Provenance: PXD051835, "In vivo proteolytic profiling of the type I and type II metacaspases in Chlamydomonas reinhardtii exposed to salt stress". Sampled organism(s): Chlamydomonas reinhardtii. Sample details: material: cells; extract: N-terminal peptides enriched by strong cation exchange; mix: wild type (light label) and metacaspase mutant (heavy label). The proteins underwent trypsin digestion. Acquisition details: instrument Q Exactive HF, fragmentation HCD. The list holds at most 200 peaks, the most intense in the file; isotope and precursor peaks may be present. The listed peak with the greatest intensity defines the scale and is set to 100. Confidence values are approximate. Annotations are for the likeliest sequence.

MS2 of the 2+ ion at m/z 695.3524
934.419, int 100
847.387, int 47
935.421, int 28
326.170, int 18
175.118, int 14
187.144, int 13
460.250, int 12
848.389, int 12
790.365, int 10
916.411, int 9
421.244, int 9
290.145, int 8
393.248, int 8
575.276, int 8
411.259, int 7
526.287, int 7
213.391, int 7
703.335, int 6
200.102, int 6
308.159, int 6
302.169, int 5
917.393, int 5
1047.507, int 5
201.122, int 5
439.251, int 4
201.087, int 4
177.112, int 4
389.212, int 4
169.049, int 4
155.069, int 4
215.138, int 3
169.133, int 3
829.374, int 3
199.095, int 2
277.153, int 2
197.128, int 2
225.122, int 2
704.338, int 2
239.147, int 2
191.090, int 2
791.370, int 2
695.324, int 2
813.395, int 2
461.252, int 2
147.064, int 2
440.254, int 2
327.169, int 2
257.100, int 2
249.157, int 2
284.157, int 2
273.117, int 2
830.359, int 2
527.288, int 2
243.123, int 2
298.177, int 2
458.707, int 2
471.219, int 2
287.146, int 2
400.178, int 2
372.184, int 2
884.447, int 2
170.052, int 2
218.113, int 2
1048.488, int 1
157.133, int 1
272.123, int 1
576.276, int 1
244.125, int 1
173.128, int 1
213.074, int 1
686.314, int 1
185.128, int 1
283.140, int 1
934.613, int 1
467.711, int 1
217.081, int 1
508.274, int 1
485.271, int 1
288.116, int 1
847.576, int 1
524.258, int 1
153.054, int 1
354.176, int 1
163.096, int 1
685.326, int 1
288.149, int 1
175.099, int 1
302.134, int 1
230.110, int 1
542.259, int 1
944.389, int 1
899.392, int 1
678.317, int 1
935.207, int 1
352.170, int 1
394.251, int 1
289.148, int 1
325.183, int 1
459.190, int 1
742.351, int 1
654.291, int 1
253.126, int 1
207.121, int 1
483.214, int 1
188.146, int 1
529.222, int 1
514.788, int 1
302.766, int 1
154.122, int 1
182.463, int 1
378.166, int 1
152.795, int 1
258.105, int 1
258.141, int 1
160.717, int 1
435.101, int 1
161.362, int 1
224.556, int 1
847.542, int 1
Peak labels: 175.12: y1 +R; 290.15: y2 +D; 389.21: y3 +V; 460.25: y4 +A; 575.28: y5 +D; 703.34: y6 +Q; 352.17: y6^2+; 790.37: y7 +S; 847.39: y8 +G; 934.42: y9 +S; 467.71: y9^2+; 1047.51: y10 +I; 524.26: y10^2+; 273.12: y2-NH3; 372.18: y3-NH3; 685.33: y6-H2O; 686.31: y6-NH3; 829.37: y8-H2O; 830.36: y8-NH3; 916.41: y9-H2O; 917.39: y9-NH3; 458.71: y9-H2O^2+; 225.12: b2-NH3; 325.18: b3-H2O; 326.17: b3-NH3; 439.25: b4-NH3; 526.29: b5-NH3; 173.13: internal IS-CO; 187.14: internal IT-CO; 197.13: internal IT-H2O; 201.12: internal IS; 215.14: internal IT; 284.16: internal TIS-H2O; 302.17: internal TIS; 188.15: internal IT-CO isotope; 440.25: b4-NH3 isotope; 461.25: y4 isotope; 527.29: b5-NH3 isotope; 576.28: y5 isotope; 704.34: y6 isotope; 791.37: y7 isotope; 848.39: y8 isotope; 935.42: y9 isotope
Ranked matches:
1) QITISGSQDAVDR (0.99)
Bond coverage: 10 of 12; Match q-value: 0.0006; Measured neutral mass: 1388.690 Da; Order taken from the database: Q1-T3